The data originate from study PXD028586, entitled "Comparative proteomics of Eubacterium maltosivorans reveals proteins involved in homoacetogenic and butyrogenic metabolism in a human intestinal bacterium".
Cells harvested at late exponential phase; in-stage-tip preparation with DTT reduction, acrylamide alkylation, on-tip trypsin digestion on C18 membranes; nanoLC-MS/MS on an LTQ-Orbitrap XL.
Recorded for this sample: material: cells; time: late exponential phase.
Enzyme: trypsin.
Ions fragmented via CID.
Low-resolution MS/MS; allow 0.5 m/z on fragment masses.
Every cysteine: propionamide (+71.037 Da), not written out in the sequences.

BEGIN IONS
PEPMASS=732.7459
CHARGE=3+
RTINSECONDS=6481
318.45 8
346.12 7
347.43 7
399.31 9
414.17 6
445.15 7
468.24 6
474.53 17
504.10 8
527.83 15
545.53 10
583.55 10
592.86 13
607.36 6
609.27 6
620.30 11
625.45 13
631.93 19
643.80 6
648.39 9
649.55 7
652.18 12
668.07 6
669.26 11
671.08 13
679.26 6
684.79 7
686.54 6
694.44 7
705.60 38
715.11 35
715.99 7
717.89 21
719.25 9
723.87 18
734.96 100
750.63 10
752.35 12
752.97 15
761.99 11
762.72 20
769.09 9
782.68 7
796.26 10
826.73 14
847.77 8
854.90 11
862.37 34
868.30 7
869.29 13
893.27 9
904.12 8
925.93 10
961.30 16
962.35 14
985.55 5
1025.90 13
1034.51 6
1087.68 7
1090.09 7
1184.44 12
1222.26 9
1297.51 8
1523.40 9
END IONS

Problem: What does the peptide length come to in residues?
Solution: Residues: 21.

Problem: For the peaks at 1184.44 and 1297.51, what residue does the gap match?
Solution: The spacing of 113.07 matches leucine or isoleucine (L/I), whose residue mass is 113.08.

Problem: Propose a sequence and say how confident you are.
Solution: SAVLVAEGEKEALILQAQAQK
Probability correct: 99%

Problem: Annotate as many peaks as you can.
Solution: 346.12 (y(3)), 545.53 (y(5)), 592.86 (b(12)++), 671.08 (y(12)++), 705.60 (b(14)++), 734.96 (y(13)++), 762.72 (b(15)++), 826.73 (b(16)++), 862.37 (b(17)++), 925.93 (b(18)++), 961.30 (y(18)-H2O++ or b(19)++), 1025.90 (b(20)++), 1184.44 (b(12)), 1297.51 (b(13))

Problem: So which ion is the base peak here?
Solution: m/z 734.96 is y(13)++: the last 13 residues (EKEALILQAQAQK), charge 2+.